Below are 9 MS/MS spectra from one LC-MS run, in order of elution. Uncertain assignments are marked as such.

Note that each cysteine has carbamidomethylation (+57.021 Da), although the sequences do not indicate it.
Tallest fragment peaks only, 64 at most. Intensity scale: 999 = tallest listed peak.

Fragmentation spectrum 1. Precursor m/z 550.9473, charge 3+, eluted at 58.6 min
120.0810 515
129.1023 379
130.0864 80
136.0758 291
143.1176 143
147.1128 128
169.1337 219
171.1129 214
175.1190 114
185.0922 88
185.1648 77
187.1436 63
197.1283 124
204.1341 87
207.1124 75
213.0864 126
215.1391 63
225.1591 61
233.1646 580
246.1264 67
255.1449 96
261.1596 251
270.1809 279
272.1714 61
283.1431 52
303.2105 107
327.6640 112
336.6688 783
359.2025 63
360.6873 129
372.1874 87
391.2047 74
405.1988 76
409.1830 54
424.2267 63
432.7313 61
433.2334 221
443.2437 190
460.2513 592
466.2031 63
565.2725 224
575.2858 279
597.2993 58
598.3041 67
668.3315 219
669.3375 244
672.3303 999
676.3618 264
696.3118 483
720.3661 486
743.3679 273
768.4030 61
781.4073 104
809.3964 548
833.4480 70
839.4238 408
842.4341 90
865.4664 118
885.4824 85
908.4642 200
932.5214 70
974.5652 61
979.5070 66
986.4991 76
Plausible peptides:
1) AAEHGVMIVAPDTSPR (confidence 0.99)
Annotated peaks:
175.12,y(1)
272.17,y(2)
359.20,y(3)
460.25,y(4)
672.33,y(6)
336.67,y(6)^2
743.37,y(7)
372.19,y(7)^2
842.43,y(8)
409.18,b(4)
466.20,b(5)
565.27,b(6)
283.14,b(6)^2
696.31,b(7)
809.40,b(8)
405.20,b(8)^2
908.46,b(9)
979.51,b(10)
255.14,y(2)-NH3
327.66,y(6)-H2O^2
781.41,a(8)
143.12,int VA-CO
171.11,int VA
185.09,int SP
213.09,int PD

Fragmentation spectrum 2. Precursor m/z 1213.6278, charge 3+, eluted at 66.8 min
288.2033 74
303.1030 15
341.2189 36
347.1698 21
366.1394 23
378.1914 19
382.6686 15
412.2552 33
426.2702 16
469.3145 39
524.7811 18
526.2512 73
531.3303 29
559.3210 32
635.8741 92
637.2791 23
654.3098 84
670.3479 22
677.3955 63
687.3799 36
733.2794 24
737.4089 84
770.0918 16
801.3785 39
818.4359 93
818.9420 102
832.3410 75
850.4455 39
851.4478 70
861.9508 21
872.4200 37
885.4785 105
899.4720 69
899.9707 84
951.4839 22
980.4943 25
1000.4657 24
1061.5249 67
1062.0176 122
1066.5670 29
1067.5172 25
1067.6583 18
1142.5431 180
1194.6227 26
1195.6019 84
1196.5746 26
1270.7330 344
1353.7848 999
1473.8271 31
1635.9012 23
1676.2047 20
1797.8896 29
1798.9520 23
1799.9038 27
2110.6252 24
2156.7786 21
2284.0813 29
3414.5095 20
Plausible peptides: no confident match

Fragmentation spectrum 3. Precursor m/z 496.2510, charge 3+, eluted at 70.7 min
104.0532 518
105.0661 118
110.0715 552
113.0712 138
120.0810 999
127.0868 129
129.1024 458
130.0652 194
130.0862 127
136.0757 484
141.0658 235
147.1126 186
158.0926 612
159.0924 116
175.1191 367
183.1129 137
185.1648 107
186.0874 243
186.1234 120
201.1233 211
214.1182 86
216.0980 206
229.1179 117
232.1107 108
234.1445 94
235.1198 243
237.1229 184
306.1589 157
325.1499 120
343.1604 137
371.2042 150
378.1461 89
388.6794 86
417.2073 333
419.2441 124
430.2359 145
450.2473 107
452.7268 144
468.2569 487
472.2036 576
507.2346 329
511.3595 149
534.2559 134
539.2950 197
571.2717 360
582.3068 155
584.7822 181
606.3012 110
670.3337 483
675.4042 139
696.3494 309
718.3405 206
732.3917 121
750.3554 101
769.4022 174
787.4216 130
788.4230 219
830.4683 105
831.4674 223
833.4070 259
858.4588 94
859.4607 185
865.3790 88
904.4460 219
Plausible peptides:
1) [+26.0157]-TSQEVFVMAPHSK (confidence 0.90)
Annotated peaks:
147.11,y(1)
234.14,y(2)
371.20,y(3)
468.26,y(4)
539.30,y(5)
670.33,y(6)
769.40,y(7)
343.16,b(3)
472.20,b(4)
571.27,b(5)
718.34,b(6)
129.10,y(1)-H2O
130.09,y(1)-NH3
450.25,y(4)-H2O
325.15,b(3)-H2O
104.05,M immonium
110.07,H immonium
120.08,F immonium

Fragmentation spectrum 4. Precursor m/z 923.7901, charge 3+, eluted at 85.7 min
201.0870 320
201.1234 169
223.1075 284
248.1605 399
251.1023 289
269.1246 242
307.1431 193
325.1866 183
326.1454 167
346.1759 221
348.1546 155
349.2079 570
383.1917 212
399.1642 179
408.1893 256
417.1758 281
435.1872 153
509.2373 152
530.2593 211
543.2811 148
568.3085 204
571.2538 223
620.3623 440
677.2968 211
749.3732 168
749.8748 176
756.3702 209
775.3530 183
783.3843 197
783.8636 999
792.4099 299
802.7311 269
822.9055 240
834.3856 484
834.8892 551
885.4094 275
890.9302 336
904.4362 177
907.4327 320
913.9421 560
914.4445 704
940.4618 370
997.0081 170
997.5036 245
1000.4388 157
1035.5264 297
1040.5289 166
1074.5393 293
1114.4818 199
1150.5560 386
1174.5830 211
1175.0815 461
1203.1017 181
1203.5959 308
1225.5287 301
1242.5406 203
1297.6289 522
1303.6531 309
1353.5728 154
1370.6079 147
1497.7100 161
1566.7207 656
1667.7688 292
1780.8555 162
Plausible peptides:
1) YSLGPGNSLVITPVQQNDEGKYTCK as its M+1 isotope (confidence 0.85)
Annotated peaks:
307.14,y(2)
408.19,y(3)
571.25,y(4)
756.37,y(6)
885.41,y(7)
1000.44,y(8)
1114.48,y(9)
1242.54,y(10)
1370.61,y(11)
1566.72,y(13)
783.86,y(13)^2
1667.77,y(14)
834.39,y(14)^2
1780.86,y(15)
890.93,y(15)^2
940.46,y(16)^2
997.01,y(17)^2
1040.53,y(18)^2
1174.58,y(21)^2
1203.10,y(22)^2
251.10,b(2)
1353.57,y(11)-NH3
677.30,y(11)-NH3^2
775.35,y(13)-NH3^2
346.18,b(3)-H2O
223.11,a(2)
201.12,int SL
269.12,int PGN
325.19,int PVQ
326.15,int GPGN
568.31,int PGNSLV
834.89,y(14)^2 iso1
997.50,y(17)^2 iso1
1175.08,y(21)^2 iso1
1203.60,y(22)^2 iso1

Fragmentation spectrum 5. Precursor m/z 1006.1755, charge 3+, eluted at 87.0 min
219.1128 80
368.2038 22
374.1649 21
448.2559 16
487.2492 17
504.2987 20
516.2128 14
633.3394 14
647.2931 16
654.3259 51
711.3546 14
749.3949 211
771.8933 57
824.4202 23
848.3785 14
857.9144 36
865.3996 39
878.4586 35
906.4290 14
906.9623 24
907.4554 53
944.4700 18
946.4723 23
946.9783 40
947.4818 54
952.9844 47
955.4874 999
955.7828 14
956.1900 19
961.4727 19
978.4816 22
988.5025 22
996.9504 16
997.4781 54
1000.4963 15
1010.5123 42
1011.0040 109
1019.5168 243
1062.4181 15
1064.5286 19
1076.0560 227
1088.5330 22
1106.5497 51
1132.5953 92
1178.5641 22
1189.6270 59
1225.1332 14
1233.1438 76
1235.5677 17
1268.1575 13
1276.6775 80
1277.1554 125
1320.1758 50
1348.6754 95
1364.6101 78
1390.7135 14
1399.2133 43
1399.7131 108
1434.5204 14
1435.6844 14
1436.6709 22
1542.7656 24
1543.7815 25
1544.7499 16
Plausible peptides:
1) FATGSSSNLLQPGGRPPLSELNSQETTAR as its M+1 isotope (confidence 0.99)
Annotated peaks:
448.26,y(4)
906.43,y(8)
1019.52,y(9)
1235.57,y(11)
1348.68,y(12)
1542.77,y(14)
771.89,y(14)^2
878.46,y(16)^2
906.96,y(17)^2
955.49,y(18)^2
1076.06,y(20)^2
1132.60,y(21)^2
1189.63,y(22)^2
1233.14,y(23)^2
1276.68,y(24)^2
1320.18,y(25)^2
1399.21,y(27)^2
219.11,b(2)
865.40,b(9)
978.48,b(10)
1106.55,b(11)
946.47,y(18)-H2O^2
946.98,y(18)-NH3^2
1010.51,y(19)-H2O^2
1011.00,y(19)-NH3^2
1268.16,y(24)-NH3^2
1390.71,y(27)-NH3^2
848.38,b(9)-NH3
961.47,b(10)-NH3
1088.53,b(11)-H2O
368.20,int PGGR
947.48,y(18)-NH3^2 iso1
1399.71,y(27)^2 iso1
1543.78,y(14) iso1

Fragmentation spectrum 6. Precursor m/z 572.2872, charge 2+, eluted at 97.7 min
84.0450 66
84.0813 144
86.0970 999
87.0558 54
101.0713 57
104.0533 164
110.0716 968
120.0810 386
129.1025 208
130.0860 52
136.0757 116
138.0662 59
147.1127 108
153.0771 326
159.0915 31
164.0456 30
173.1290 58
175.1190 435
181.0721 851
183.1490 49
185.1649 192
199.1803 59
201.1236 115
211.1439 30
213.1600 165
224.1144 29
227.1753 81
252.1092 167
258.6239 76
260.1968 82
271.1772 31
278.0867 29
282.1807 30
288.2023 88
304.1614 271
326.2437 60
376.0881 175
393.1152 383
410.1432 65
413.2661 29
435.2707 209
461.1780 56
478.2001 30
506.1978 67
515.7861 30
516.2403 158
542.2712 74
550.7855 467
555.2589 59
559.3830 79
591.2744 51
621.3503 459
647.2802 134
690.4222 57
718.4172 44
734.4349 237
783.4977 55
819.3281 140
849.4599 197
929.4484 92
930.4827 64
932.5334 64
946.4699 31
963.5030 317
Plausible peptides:
1) [+43.0058]-HNDIWFIR (confidence 0.90)
Annotated peaks:
175.12,y(1)
288.20,y(2)
435.27,y(3)
621.35,y(4)
734.43,y(5)
849.46,y(6)
963.50,y(7)
181.07,b(1)
410.14,b(3)
271.18,y(2)-NH3
946.47,y(7)-NH3
278.09,b(2)-NH3
393.12,b(3)-NH3
506.20,b(4)-NH3
153.08,a(1)
86.10,L/I immonium
87.06,N immonium
110.07,H immonium
120.08,F immonium
159.09,W immonium

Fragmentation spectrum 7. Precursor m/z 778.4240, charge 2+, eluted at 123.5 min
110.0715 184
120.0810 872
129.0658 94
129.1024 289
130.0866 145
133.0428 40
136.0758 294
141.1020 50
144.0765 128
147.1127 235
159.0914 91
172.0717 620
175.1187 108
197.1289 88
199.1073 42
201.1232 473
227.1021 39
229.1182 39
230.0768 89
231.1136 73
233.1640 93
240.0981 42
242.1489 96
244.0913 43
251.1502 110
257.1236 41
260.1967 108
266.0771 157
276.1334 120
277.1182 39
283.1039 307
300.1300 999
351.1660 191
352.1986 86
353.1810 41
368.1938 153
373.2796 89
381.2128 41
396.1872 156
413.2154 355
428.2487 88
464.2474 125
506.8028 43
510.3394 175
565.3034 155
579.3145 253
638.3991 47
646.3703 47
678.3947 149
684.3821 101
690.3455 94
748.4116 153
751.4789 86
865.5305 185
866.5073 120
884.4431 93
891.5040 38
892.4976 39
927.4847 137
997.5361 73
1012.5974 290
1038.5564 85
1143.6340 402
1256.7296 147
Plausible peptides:
1) [+43.0058]-QQIMFNLQHLIK (confidence 0.90)
Annotated peaks:
147.11,y(1)
260.20,y(2)
373.28,y(3)
510.34,y(4)
638.40,y(5)
751.48,y(6)
865.53,y(7)
1012.60,y(8)
506.80,y(8)^2
1143.63,y(9)
1256.73,y(10)
172.07,b(1)
300.13,b(2)
413.22,b(3)
129.10,y(1)-H2O
130.09,y(1)-NH3
684.38,y(11)-NH3^2
283.10,b(2)-NH3
396.19,b(3)-NH3
144.08,a(1)
242.15,int QI
251.15,int HL
110.07,H immonium
120.08,F immonium

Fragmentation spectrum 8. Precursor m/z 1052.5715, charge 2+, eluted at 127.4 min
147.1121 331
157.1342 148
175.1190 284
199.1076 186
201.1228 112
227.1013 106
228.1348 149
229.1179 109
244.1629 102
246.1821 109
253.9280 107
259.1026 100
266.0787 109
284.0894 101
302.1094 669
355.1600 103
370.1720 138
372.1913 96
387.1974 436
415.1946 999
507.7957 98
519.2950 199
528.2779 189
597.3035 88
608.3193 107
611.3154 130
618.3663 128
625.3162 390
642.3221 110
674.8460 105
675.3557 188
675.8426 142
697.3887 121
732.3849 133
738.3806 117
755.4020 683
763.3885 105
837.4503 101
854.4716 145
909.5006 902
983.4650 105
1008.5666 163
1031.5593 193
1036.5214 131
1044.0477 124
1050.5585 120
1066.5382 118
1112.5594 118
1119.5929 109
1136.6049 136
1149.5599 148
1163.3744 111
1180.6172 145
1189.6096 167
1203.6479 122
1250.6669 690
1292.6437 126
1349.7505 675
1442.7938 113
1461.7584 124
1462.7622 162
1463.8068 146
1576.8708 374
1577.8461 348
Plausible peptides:
1) [+43.0058]-SGNILNLVNQVGPHVCIVK (confidence 0.85)
Annotated peaks:
147.11,y(1)
246.18,y(2)
519.30,y(4)
618.37,y(5)
909.50,y(8)
1008.57,y(9)
1250.67,y(11)
1349.75,y(12)
1576.87,y(14)
302.11,b(3)
415.19,b(4)
528.28,b(5)
642.32,b(6)
755.40,b(7)
854.47,b(8)
1119.59,y(10)-NH3
738.38,b(7)-NH3
837.45,b(8)-NH3
387.20,a(4)
1044.05,precursor-NH3^2
228.13,int NI

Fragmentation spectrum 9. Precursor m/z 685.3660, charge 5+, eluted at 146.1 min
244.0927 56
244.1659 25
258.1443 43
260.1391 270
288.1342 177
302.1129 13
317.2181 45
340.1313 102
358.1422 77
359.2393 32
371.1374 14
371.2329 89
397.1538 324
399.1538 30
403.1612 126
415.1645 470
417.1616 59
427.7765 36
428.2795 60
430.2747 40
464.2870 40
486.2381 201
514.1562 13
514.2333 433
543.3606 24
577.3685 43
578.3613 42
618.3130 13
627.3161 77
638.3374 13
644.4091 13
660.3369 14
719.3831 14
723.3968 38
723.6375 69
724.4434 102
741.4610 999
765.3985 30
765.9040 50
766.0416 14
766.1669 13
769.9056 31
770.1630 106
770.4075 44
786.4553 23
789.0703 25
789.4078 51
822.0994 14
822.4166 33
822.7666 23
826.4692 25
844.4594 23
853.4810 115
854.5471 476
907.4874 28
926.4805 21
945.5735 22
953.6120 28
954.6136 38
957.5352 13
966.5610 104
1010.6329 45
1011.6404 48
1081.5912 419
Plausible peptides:
1) TPQAYVLAIVAAEYIAHAVPIGTHDWN[+0.9840]KFPK as its M+1 isotope (confidence 0.15)
2) TPQAYVLAIVAAEYIAHAVPIGTHDWNKFPK as its M+2 isotope (confidence 0.10)
Annotated peaks (best match):
244.17,y(2)
770.41,y(13)^2
789.41,y(21)^3
822.42,y(22)^3
660.34,b(6)
844.46,b(8)
957.54,b(9)

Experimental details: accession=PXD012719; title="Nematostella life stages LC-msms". Species of origin: Nematostella vectensis. The proteins were cleaved with trypsin. Run on Q Exactive, fragmented with HCD.